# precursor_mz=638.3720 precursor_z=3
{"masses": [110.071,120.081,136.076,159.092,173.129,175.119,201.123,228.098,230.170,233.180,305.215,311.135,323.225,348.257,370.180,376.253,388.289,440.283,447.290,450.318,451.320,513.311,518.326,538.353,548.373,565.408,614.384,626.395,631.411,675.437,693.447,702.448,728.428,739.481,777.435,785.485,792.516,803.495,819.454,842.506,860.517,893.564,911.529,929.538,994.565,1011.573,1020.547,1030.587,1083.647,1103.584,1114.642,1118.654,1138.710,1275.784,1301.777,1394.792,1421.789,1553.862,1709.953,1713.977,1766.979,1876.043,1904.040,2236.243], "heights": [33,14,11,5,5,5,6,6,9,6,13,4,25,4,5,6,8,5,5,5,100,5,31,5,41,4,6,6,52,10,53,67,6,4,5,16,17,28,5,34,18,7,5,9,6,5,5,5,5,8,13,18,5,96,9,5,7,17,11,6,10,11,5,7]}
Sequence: [+304.2071]-AAALATGC[+57.0215]TVEIK[+304.2071] [0.99]
PTMs: a TMTpro tag on the N-terminus, carbamidomethylation on C8 and a TMTpro tag on K13 | Monoisotopic mass: 1912.0949 Da | Bond coverage: 11 of 12 | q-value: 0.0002 | Neutral mass: 1912.094 Da
Annotated peaks: 451.320 -> y1; 702.448 -> b5; 693.447 -> y3; 631.411 -> b4; 842.506 -> b7-H2O; 518.326 -> b3; 803.495 -> b6; 860.517 -> b7; 792.516 -> y4; 785.485 -> b6-H2O; 305.215 -> cleaved tag; 675.437 -> y3-H2O; 1103.584 -> b9-H2O; 893.564 -> y5; 201.123 -> int TV; 376.253 -> b1; 173.129 -> int TV-CO; 1020.547 -> b8; 447.290 -> b2; 348.257 -> a1

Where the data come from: The biological source of the sample is Rattus norvegicus. Enzyme used for proteolysis: trypsin. For these measurements the instrument was Q Exactive HF.